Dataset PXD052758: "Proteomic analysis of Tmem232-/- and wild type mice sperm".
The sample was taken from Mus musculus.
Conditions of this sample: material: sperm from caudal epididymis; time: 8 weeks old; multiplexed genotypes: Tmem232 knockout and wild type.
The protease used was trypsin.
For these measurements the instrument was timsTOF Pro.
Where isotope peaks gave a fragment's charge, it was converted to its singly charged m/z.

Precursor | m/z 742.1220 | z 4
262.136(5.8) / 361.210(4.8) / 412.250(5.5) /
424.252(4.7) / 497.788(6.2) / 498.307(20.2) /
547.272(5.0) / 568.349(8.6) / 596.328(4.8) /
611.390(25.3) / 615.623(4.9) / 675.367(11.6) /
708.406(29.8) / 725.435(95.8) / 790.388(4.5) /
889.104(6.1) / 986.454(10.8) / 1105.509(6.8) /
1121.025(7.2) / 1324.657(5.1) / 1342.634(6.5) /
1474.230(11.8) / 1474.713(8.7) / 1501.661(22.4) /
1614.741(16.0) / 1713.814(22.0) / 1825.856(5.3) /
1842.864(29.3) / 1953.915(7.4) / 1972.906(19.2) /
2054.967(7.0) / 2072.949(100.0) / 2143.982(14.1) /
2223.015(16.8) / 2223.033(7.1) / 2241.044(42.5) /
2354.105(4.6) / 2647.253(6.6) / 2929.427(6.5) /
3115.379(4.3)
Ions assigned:
| m/z | ion |
|---|---|
| 262.136 | y2 +DK |
| 361.210 | y3 +V |
| 547.272 | y5 +AD |
| 675.367 | y6 +K |
| 790.388 | y7 +D |
| 1105.509 | y10 +EEG |
| 1501.661 | y13 +C(+57.02)HV |
| 1614.741 | y14 +I |
| 1713.814 | y15 +V |
| 1842.864 | y16 +E |
| 986.454 | y17^2 +E |
| 2072.949 | y18 +T |
| 2143.982 | y19 +A |
| 2241.044 | y20 +P |
| 1121.025 | y20^2 |
| 498.307 | b4 |
| 611.390 | b5 +L |
| 725.435 | b6 +N |
| 497.788 | b9^2 +PAT |
| 1953.915 | y17-H2O |
| 2223.015 | y20-H2O |
| 2647.253 | y24-NH3 |
| 708.406 | b6-NH3 |
| 424.252 | int. PVLN |
Possible peptides: {"(+26.02)-KFPVLNPATEEVIC(+57.02)HVEEGDKADVDK": "85%"}
Mods: an acetaldehyde adduct on the N-terminus and carbamidomethylation on C14
Monoisotopic mass: 2964.4539 Da
Precursor error: +1.7 ppm
Intensity explained: 82%
Order taken from the database: K1-V4, C14-V16, E17-G19, A22-D23, D25-K26